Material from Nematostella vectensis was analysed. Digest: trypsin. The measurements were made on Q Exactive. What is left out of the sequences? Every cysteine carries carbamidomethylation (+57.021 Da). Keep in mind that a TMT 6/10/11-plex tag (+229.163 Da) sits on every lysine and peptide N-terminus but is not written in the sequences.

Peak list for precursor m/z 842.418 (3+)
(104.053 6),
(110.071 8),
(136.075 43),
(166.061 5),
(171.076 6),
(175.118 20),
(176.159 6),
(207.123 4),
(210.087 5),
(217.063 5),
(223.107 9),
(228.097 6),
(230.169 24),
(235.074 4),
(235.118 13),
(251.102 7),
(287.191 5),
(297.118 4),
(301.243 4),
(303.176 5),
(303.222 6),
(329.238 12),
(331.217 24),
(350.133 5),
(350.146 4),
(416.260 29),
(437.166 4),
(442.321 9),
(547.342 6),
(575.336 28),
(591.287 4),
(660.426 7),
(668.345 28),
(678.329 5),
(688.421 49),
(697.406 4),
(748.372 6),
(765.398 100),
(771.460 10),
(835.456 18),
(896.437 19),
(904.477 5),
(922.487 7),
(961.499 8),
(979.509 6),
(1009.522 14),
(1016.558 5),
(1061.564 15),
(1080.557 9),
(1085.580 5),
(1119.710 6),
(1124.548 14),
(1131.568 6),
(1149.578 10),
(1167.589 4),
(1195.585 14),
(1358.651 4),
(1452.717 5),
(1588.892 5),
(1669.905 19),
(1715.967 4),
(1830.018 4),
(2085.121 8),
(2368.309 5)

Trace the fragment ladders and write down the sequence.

Precursor m/z = 842.418, charge = 3+, neutral mass = 2524.232 Da.

y series, C-terminal residue first, counted from water plus a proton (19.018):
y1 175.118: +156.100 = R
y2 303.176: +128.058 = Q
y3 416.260: +113.084 = L/I
y5 668.345: +252.085 = a mass that would fit D + H
y6 765.398: +97.053 = P
y7 896.437: +131.039 = M
y8 1009.522: +113.085 = L/I
y9 1124.548: +115.026 = D
y10 1195.585: +71.037 = A
y11 1358.651: +163.066 = Y
What is left from the last y ion to MH+: 1166.59 = a stretch that the mass alone does not identify

b ions in order from the N-terminus, measured from a proton (1.007):
b1 331.217: +330.210 = T with the terminal +229.16
b3 575.336: +244.119 = a mass that would fit F + P, or L/I + M
b4 688.421: +113.085 = L/I
b5 835.456: +147.035 = M(+15.99)
b6 922.487: +87.031 = S
b7 979.509: +57.022 = G
b8 1080.557: +101.048 = T
b9 1167.589: +87.032 = S

What the steps support is T[244.119]LM(+15.99)SGTSYADLMP[252.085]LQR; they leave the rest open. Mass does not tell L from I, so L stands for either.

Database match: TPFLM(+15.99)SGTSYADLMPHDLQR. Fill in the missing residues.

Gap 244.119 -> PF (244.121)
Gap 252.085 -> HD (252.086)
The whole peptide comes to 2524.229 Da, against 2524.232 measured.

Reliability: firm, 99%
Explained peaks: 104.05 M immonium, 110.07 H immonium, 136.08 Y immonium, 175.12 y1, 207.12 int PH-CO, 217.06 int M(+15.99)S-H2O, 223.11 int SY-CO, 230.17 cleaved tag, 235.07 int M(+15.99)S, 235.12 int PH, 251.10 int SY, 303.18 y2, 303.22 a1, 331.22 b1, 350.13 int YAD, 350.15 int PHD, 416.26 y3, 437.17 int SYAD, 547.34 a3, 575.34 b3, 591.29 int PHDLQ, 660.43 a4, 668.35 y5, 688.42 b4, 748.37 y6-NH3, 765.40 y6, 771.46 b5-CH4SO, 835.46 b5, 896.44 y7, 904.48 b6-H2O, 922.49 b6, 961.50 b7-H2O, 979.51 b7, 1009.52 y8, 1016.56 b8-CH4SO, 1080.56 b8, 1124.55 y9, 1149.58 b9-H2O, 1167.59 b9, 1195.59 y10, 1358.65 y11, 1452.72 b12-CH4SO